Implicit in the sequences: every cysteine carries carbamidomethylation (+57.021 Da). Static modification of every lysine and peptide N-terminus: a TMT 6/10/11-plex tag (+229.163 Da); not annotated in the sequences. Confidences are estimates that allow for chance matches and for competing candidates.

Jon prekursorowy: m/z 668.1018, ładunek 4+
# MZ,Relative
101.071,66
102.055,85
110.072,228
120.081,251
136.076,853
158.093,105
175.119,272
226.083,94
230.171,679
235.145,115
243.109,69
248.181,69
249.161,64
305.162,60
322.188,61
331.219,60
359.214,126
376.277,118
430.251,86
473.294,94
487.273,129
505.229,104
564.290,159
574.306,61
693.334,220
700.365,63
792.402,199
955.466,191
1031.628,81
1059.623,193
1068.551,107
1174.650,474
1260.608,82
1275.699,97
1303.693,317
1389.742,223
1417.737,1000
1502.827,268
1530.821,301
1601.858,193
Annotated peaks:
175.12 → y1 +R
322.19 → y2 +F
564.29 → y4 +NQ
693.33 → y5 +E
792.40 → y6 +V
955.47 → y7 +Y
1068.55 → y8 +L
359.21 → b1 +E
430.25 → b2 +A
487.27 → b3 +G
574.31 → b4 +S
1059.62 → b6 +QK
1174.65 → b7 +D
1303.69 → b8 +E
1417.74 → b9 +N
1530.82 → b10 +L
1601.86 → b11 +A
158.09 → y1-NH3
305.16 → y2-NH3
700.37 → b9-H2O²⁺
331.22 → a1
1031.63 → a6
1275.70 → a8
1389.74 → a9
1502.83 → a10
243.11 → internal NQ
473.29 → internal KD
101.07 → imm Q
102.06 → imm E
120.08 → imm F
136.08 → imm Y
230.17 → tag ion
What it could be:
1) EAGSQKDENLALYVENQFR (high)
Modified residues: only the fixed ones | Elemental formula: C111[13C]8H187N29[15N]2O38 | Theoretical neutral mass: 2668.3862 Da | Intensity explained: 89% | Bond coverage: 16 of 18 | Observed mass: 2668.378 Da | Order not fixed by the main ion series: Q5-K6, N16-Q17

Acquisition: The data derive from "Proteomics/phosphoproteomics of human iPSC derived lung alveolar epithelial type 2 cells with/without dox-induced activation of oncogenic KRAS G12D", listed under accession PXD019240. Organism(s): Homo sapiens. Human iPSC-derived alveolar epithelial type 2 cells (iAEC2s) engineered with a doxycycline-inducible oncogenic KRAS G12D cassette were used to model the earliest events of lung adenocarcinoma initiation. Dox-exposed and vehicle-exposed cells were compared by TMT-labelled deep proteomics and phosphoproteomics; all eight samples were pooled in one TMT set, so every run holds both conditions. Experimental condition: strain: iPSC line with NKX2-1 GFP and SFTPC tdTomato reporters; material: iPSC-derived alveolar epithelial type 2 cells; genotype: doxycycline-inducible KRAS G12D in AAVS1; extract: whole proteome; tmt mix: doxycycline vs vehicle. Proteolysis was carried out with trypsin. MS used: Q Exactive HF-X. The software merged each recognised isotope cluster into one peak at charge 1.